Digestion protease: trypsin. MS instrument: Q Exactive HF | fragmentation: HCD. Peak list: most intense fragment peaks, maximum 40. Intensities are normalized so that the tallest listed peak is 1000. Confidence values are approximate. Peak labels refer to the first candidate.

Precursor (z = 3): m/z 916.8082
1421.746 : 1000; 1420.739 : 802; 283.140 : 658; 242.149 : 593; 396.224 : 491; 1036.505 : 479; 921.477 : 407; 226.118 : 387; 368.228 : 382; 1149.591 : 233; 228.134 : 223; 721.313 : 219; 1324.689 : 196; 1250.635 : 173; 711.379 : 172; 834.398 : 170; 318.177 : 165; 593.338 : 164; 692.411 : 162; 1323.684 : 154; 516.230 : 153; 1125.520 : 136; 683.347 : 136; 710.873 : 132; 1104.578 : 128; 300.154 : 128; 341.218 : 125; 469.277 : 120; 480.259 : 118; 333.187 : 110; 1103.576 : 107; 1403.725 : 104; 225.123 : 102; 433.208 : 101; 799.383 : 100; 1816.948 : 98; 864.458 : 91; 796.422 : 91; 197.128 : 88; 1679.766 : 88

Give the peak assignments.
242.149 [b2], 1036.505 [y10], 921.477 [y9], 1149.591 [y11], 1250.635 [y12], 593.338 [y5], 692.411 [y6], 341.218 [int LNI], 469.277 [b4], 480.259 [y4], 333.187 [y3], 225.123 [b2-NH3], 864.458 [y8], 1679.766 [y16]

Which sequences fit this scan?
#1 LQLNIVEMKDENATLDGGDVLFTGR, probability 90%

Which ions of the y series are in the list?
y3, y4, y5, y6, y8, y9, y10, y11, y12 and y16.

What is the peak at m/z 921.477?
m/z 921.477 is identified as y9, representing the last 9 residues (GGDVLFTGR), charge 1+.

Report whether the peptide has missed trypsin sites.
Yes: after K9 (1 in all).